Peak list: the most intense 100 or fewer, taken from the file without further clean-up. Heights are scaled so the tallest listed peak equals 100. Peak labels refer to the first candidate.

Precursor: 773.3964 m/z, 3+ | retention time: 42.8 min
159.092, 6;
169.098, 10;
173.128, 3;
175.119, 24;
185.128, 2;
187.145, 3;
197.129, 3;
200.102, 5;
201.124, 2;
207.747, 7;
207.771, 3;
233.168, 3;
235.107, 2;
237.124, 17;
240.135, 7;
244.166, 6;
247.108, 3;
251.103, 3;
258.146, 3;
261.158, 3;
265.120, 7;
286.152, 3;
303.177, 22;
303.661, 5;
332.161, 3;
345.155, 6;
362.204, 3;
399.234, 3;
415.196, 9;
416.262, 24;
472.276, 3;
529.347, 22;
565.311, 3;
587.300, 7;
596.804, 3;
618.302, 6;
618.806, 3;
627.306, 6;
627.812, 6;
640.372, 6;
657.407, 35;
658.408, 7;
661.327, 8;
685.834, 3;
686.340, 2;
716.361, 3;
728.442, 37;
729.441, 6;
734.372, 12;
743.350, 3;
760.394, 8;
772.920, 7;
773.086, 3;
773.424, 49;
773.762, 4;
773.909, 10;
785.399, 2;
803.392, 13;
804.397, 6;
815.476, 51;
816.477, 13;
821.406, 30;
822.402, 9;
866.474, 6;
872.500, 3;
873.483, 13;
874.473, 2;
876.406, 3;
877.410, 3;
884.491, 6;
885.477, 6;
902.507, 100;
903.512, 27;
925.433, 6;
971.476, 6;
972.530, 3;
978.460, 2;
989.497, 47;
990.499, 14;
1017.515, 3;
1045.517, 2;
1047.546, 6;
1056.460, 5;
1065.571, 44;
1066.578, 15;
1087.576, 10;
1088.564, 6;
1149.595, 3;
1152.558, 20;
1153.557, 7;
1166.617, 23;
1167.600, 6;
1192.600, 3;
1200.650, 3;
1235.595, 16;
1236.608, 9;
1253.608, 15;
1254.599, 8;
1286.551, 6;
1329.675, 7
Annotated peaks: y1 (175.119), y2 (303.177), y3 (416.262), y4 (529.347), y5 (657.407), y6 (728.442), y7 (815.476), y8 (902.507), y9 (1065.571), y10 (1166.617), y11 (1329.675), b2 (258.146), b4 (472.276), b5 (587.300), b6 (734.372), b7 (821.406), b9 (989.497), b10 (1152.558), b11 (1253.608), b11 2+ (627.306), y2-NH3 (286.152), y3-NH3 (399.234), y5-NH3 (640.372), y8-H2O (884.491), y8-NH3 (885.477), y10-NH3 (1149.595), b2-H2O (240.135), b6-H2O (716.361), b7-H2O (803.392), b9-H2O (971.476), b11-H2O (1235.595), b11-H2O 2+ (618.302), b13-H2O 2+ (743.350), internal-PA (169.098), internal-AQ (200.102), internal-FS (235.107), internal-YT-CO (237.124), internal-YT-H2O (247.108), internal-YS (251.103), internal-YT (265.120), internal-FSP (332.161), b11-H2O 2+ isotope (618.806), b11 2+ isotope (627.812), y5 isotope (658.408), y6 isotope (729.441), b7-H2O isotope (804.397), y7 isotope (816.477), b7 isotope (822.402), y8 isotope (903.512), b9 isotope (990.499), y9 isotope (1066.578), b10 isotope (1153.557), b11-H2O isotope (1236.608)
Best hit: KETLDFSPAYTYSSAQLIQR
Est. probability: 99%
Calculated mass: 2317.1590 Da | Mass error: +3.6 ppm | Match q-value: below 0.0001 | Precursor neutral mass: 2317.167 Da | Stretches of unproven order: K1-E2, T3-L4, P8-A9

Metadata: The origin of the sample is Burkholderia sp. H5.7(2011). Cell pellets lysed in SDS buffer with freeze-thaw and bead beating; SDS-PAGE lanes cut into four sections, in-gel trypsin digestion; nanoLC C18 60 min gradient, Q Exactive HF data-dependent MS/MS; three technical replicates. Conditions of this sample: strain: SRS-46; genome: SAMN08567954; material: cells; treatment: untreated (no uranium); dose: 0 µM uranium; time: 1 day; medium: 4 M medium with 0.04% yeast extract. The sample was digested using trypsin.